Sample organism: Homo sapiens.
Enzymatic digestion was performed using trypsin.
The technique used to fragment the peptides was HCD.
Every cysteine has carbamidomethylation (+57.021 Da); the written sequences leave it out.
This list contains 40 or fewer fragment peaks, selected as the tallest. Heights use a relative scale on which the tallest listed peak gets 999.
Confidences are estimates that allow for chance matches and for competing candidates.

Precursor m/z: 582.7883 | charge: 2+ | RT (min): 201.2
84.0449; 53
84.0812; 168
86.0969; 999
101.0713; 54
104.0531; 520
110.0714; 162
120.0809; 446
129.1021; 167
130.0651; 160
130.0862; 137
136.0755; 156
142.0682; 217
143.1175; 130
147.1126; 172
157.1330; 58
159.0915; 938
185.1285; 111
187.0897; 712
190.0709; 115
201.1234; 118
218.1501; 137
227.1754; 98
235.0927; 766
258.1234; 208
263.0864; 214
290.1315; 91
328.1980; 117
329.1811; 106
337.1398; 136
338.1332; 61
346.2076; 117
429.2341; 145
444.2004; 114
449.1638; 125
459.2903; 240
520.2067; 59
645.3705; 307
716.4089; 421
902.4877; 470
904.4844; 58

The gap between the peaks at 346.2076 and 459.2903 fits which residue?
The match is leucine or isoleucine (L/I): gap 113.0827, residue mass 113.0841.

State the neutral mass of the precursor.
1163.562 Da, found by subtracting 1.00728 from the m/z and multiplying the difference by 2.

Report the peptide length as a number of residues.
Its length is 9 residues.

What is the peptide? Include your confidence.
#1 MMWAWLQAK | 0.99

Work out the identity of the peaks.
84.0449 is Imm-Q-NH3, 84.0812 is Imm-K-NH3, 86.0969 is Imm-L/I, 101.0713 is Imm-Q, 104.0531 is Imm-M, 129.1021 is y1-H2O, 130.0862 is y1-NH3, 147.1126 is y1, 159.0915 is Imm-W, 201.1234 is y2-NH3, 218.1501 is y2, 235.0927 is a2, 258.1234 is int(WA), 263.0864 is b2, 328.1980 is y3-H2O, 329.1811 is y3-NH3, 346.2076 is y3, 444.2004 is int(WAW), 449.1638 is b3, 459.2903 is y4, 520.2067 is b4, 645.3705 is y5, 716.4089 is y6, 902.4877 is y7

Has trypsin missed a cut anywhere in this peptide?
None.

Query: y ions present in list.
y1, y2, y3, y4, y5, y6 and y7.

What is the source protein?
Toll-like receptor 2 (TLR2, O60603), residues 620 to 628.

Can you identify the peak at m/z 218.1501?
At m/z 218.1501 the ion is y2, which denotes the last 2 residues (AK), charge 1+.